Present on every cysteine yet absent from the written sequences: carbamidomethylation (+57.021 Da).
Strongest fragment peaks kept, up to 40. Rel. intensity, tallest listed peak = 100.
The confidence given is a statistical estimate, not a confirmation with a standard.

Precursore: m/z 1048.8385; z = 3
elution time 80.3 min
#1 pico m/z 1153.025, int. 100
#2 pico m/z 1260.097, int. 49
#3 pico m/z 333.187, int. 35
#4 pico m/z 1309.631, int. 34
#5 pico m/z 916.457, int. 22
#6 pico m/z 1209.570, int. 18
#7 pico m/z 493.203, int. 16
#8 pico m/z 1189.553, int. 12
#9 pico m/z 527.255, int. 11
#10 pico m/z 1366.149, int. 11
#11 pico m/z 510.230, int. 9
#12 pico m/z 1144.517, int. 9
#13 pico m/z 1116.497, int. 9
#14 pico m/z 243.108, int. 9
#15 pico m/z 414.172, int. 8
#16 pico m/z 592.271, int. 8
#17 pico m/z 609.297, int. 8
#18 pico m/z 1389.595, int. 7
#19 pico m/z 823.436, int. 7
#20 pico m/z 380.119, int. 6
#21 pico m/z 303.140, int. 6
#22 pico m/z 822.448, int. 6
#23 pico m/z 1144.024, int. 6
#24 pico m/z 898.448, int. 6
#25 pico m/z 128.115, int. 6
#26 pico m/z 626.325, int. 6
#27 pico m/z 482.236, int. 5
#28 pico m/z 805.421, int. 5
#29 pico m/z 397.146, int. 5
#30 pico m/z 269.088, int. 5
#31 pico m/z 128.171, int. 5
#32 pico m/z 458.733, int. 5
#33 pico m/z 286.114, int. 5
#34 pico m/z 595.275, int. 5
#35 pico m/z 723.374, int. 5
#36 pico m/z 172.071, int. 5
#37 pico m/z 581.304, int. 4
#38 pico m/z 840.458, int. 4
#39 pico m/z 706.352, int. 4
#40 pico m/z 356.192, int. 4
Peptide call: GNNQLVTLPSGALSCINTDGTN[+0.9840]GRGPTDGTR
Confidence: 0.90
Other contenders: none
Modified residues: deamidation on N22; Elemental formula: C126H210N42O50S; Mass error: +1.1 ppm
Marked peaks: 172.071 b2 | 243.108 NQ internal | 269.088 b3-NH3 | 286.114 b3 | 333.187 y3 | 356.192 NQL internal | 397.146 b4-NH3 | 414.172 b4 | 458.733 y9 2+ | 510.230 b5-NH3 | 527.255 b5 | 595.275 y12 2+ | 609.297 b6-NH3 | 626.325 b6 | 822.448 b8-H2O | 823.436 b8-NH3 | 840.458 b8 | 898.448 y9-H2O | 916.457 y9 | 1144.024 y23-H2O 2+ | 1144.517 y23-NH3 2+ | 1153.025 y23 2+ | 1189.553 y12 | 1209.570 y24 2+ | 1260.097 y25 2+ | 1309.631 y26 2+

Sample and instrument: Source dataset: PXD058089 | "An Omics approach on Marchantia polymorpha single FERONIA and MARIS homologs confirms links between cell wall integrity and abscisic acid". The material is from Marchantia polymorpha. Conditions of this sample: run type: fraction series; material: thallus with rhizoids; pooled conditions: Tak-1, Tak-2, Mpfer-1, Mpmri-1; extract: strong cation exchange fractionation; fraction: SCX fraction 5. Protein cleavage by trypsin. Instrument = Q Exactive Plus; fragmentation = HCD.